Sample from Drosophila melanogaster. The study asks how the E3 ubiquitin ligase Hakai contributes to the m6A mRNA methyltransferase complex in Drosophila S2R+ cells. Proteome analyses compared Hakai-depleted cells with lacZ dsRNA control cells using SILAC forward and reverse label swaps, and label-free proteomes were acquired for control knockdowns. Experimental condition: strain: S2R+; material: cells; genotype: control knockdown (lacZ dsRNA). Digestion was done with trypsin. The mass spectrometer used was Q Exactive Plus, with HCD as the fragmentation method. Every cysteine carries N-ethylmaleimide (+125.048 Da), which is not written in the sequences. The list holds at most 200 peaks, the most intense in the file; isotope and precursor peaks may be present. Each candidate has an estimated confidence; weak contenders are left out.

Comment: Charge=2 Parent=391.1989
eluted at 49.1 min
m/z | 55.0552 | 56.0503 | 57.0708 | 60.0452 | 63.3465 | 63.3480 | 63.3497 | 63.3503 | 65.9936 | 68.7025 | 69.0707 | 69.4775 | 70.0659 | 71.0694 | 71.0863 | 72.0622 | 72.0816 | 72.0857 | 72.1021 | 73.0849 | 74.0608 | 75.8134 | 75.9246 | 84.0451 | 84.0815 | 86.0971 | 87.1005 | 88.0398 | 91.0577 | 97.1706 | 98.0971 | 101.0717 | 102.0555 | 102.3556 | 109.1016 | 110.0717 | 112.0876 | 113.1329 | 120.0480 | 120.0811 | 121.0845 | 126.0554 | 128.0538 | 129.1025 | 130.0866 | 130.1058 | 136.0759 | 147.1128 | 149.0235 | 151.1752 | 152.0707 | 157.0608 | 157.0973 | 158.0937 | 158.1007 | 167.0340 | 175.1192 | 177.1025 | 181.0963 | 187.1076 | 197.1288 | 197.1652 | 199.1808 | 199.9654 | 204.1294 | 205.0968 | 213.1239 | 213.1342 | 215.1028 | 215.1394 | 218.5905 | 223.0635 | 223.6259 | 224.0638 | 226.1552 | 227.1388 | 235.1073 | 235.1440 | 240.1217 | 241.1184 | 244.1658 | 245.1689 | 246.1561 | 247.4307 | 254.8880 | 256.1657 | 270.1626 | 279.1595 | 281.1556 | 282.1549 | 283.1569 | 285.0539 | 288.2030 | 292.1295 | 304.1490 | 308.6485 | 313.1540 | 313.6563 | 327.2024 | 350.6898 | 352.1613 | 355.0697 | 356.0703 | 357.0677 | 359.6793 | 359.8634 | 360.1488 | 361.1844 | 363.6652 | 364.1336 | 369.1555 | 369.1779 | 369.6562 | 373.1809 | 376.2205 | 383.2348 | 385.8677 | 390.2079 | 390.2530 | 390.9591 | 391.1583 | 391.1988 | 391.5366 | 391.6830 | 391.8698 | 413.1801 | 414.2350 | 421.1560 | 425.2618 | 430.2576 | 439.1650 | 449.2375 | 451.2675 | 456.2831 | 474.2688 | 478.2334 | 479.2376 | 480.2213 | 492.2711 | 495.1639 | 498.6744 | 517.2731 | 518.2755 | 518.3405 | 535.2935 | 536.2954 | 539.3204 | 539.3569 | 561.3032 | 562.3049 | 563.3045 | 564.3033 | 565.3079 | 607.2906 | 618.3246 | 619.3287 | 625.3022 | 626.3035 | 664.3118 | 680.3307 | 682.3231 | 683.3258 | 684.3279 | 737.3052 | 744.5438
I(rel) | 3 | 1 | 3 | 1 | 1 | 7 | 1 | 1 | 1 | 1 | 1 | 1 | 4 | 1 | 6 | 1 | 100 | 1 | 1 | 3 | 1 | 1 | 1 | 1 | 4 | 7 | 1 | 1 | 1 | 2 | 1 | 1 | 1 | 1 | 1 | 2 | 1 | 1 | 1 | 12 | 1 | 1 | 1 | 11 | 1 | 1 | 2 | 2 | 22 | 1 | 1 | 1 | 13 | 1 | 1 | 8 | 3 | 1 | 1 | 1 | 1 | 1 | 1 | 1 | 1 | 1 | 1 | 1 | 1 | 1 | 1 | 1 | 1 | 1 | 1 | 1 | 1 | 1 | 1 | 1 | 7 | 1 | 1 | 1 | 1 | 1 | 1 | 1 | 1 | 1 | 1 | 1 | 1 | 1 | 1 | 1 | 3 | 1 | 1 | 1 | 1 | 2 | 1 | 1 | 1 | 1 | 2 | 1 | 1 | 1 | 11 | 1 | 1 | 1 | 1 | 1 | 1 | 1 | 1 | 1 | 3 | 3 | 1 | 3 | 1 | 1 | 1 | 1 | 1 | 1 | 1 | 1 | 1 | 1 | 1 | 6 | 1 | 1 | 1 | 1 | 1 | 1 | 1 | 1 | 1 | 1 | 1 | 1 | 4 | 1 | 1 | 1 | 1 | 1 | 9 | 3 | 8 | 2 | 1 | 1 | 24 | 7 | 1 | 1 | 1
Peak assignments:
| m/z | ion |
|---|---|
| 147.1128 | y1 +K |
| 244.1658 | y2 +P |
| 478.2334 | y4 +SM(ox) |
| 625.3022 | y5 +F |
| 313.1540 | y5(2+) |
| 682.3231 | y6 +G |
| 157.0973 | b2 +VG |
| 130.0866 | y1-NH3 |
| 226.1552 | y2-H2O |
| 227.1388 | y2-NH3 |
| 327.2024 | y3-CH4SO |
| 414.2350 | y4-CH4SO |
| 561.3032 | y5-CH4SO |
| 607.2906 | y5-H2O |
| 281.1556 | y5-CH4SO(2+) |
| 304.1490 | y5-H2O(2+) |
| 618.3246 | y6-CH4SO |
| 664.3118 | y6-H2O |
| 129.1025 | a2 |
| 391.1988 | p(2+) |
| 177.1025 | internal GF-CO |
| 205.0968 | internal GF |
| 235.1073 | internal FS |
| 292.1295 | internal GFS |
| 439.1650 | internal GFSM(ox) |
| 60.0452 | S immonium |
| 70.0659 | P immonium |
| 72.0816 | V immonium |
| 84.0815 | K-NH3 immonium |
| 120.0811 | F immonium |
| 71.0694 | P immonium+i |
| 73.0849 | V immonium+i |
| 121.0845 | F immonium+i |
| 130.1058 | a2+i |
| 158.1007 | b2+i |
| 245.1689 | y2+i |
| 313.6563 | y5(2+)+i |
| 479.2376 | y4+i |
| 562.3049 | y5-CH4SO+i |
| 563.3045 | y5-CH4SO+2i |
| 619.3287 | y6-CH4SO+i |
| 626.3035 | y5+i |
| 683.3258 | y6+i |
| 684.3279 | y6+2i |
Top hit: VGFSM(ox)PK (99%)
Mass error: -1.0 ppm
Share of listed intensity explained: 63%
Bond coverage: 5 of 6
Order not fixed by the main ion series: S4-M5